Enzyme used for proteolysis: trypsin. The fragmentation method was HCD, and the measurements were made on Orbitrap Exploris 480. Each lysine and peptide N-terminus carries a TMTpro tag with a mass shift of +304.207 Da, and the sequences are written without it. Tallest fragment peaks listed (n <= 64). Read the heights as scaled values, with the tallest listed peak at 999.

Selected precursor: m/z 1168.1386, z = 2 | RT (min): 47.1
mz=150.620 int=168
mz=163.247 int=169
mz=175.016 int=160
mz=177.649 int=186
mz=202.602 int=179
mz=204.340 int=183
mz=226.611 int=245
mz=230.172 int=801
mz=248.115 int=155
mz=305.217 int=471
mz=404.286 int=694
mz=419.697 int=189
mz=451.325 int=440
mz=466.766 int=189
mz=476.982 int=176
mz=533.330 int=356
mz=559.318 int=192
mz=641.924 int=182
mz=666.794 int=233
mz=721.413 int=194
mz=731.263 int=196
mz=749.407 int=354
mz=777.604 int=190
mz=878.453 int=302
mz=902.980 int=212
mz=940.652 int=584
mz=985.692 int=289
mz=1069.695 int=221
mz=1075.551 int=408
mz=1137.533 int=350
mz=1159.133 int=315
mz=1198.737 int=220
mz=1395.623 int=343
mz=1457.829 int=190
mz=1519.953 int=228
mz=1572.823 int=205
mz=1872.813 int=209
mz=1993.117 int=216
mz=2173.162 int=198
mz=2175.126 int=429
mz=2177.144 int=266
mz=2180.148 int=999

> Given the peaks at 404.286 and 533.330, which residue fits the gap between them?
Measured gap 129.044 versus residue mass 129.043: a match to glutamate (E).

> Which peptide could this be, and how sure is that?
VESEESGDEEGKK (prob. 0.99)

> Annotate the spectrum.
ion	m/z
intact tag	305.217
b1	404.286
y1	451.325
b2	533.330
a4	721.413
b4	749.407
b5	878.453
y3	940.652
y4	1069.695
b8	1137.533
precursor-H2O++	1159.133
y5	1198.737
b10	1395.623
y8	1457.829